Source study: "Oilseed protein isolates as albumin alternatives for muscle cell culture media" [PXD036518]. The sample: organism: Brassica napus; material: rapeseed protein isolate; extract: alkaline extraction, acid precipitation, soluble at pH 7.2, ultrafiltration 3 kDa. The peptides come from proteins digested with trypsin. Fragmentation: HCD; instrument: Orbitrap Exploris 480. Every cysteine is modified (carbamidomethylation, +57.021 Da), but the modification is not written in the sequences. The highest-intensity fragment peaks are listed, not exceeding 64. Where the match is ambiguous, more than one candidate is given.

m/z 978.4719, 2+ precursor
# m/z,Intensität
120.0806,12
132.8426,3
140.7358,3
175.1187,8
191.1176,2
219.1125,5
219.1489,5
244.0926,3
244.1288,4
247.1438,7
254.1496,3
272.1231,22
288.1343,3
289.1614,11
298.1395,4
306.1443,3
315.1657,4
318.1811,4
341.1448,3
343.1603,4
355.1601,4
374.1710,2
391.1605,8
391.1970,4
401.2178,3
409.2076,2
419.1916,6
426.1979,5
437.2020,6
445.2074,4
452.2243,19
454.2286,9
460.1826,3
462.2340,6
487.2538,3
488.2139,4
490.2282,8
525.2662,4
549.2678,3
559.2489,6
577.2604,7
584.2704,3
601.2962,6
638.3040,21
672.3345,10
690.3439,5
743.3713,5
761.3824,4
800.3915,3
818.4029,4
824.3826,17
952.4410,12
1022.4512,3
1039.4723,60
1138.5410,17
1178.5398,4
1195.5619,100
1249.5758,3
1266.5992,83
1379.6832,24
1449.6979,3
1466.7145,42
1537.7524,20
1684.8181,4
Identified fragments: 1195.5619 is y9, 1266.5992 is y10, 1039.4723 is y7, 1466.7145 is y12, 1379.6832 is y11, 272.1231 is b3, 638.3040 is y4, 1537.7524 is y13, 452.2243 is y3, 1138.5410 is y8, 824.3826 is y5, 952.4410 is y6, 120.0806 is immonium F, 289.1614 is y2, 672.3345 is b7-H2O, 490.2282 is b5, 175.1187 is y1, 247.1438 is int VF, 577.2604 is b6, 462.2340 is a5, 559.2489 is b6-H2O, 419.1916 is b4, 743.3713 is b8-H2O, 219.1125 is int FA, 690.3439 is b7, 219.1489 is int VF-CO, 391.1970 is a4, 315.1657 is int VSQ, 1178.5398 is y9-NH3, 318.1811 is int VFA, 244.1288 is a3, 761.3824 is b8, 818.4029 is b9, 1684.8181 is y14, 306.1443 is int FAS, 288.1343 is int FAS-H2O, 1249.5758 is y10-NH3, 1022.4512 is y7-NH3, 800.3915 is b9-H2O, 1449.6979 is y12-NH3, 549.2678 is a6, 191.1176 is int FA-CO
Possible peptides:
1. GDVFASLAGVSQWWYNR | 0.99
Chemical formula: C91H126N24O25; Calculated mass: 1954.9326 Da; Error: -1.7 ppm; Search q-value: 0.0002; Order not shown by the fragments: G1-V3